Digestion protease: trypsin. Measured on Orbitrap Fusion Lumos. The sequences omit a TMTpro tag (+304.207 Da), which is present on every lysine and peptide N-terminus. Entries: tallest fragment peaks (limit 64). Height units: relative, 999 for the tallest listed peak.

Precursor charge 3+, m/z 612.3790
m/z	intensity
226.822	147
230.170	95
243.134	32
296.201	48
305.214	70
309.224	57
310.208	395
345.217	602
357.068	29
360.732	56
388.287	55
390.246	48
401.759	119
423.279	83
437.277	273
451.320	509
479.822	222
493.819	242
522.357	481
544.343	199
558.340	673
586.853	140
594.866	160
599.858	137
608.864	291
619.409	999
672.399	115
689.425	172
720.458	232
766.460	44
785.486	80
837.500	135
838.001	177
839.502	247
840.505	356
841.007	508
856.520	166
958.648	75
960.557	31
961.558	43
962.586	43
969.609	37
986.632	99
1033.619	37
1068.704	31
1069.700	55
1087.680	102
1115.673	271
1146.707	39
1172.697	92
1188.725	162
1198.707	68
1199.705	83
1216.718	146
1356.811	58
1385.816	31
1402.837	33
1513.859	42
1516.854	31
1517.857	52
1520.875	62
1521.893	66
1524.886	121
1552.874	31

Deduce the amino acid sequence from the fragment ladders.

Given a precursor m/z of 612.3790 and a charge of 3+, the neutral mass equals 1834.115 Da.

With water plus a proton (19.018) as the starting point, the y ladder from the C-terminus reads:
y1 451.320: +432.302 = K(+304.21)
y2 522.357: +71.037 = A
y3 619.409: +97.052 = P
y4 720.458: +101.049 = T
y6 962.586: +242.128 = a gap (could be E + L/I, in either order)
y7 1033.619: +71.033 = A
y8 1146.707: +113.088 = L/I
From the end of the y ladder to the whole peptide (MH+): 688.42 = an open gap

b series from the N-terminal end, starting value H+ (1.007):
b ion 689.425: +688.418 = an open gap
b ion 986.632: +297.207 = an open gap
b ion 1115.673: +129.041 = E
b ion 1216.718: +101.045 = T
(MH+ - H2O) less the final b ion: 600.39 = an open gap

The complement of y 962.586 lies 113.09 from b 986.632: L/I

What the steps support is (688.418 Da)LALETPAK; they leave the rest open. Leu and Ile weigh the same, so both are written L.

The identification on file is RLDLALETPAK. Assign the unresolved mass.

(tmtpro)-RLD accounts for the 688.418 gap (calc. 688.419).
The peptide's calculated mass is 1834.117 Da.

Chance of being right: 99%
Fragment annotation: 451.320 = y1 +K; 522.357 = y2 +A; 619.409 = y3 +P; 310.208 = y3(2+); 720.458 = y4 +T; 360.732 = y4(2+); 962.586 = y6 +LE; 1033.619 = y7 +A; 1146.707 = y8 +L; 689.425 = b3 +RLD; 345.217 = b3(2+); 401.759 = b4(2+) +L; 437.277 = b5(2+) +A; 986.632 = b6 +L; 493.819 = b6(2+); 1115.673 = b7 +E; 558.340 = b7(2+); 1216.718 = b8 +T; 608.864 = b8(2+); 1356.811 = y10-18; 672.399 = b3-17; 785.486 = b4-17; 856.520 = b5-17; 969.609 = b6-17; 1198.707 = b8-18; 1199.705 = b8-17; 599.858 = b8-18(2+); 1087.680 = a7; 1188.725 = a8; 243.134 = internal-LE; 305.214 = cleaved tag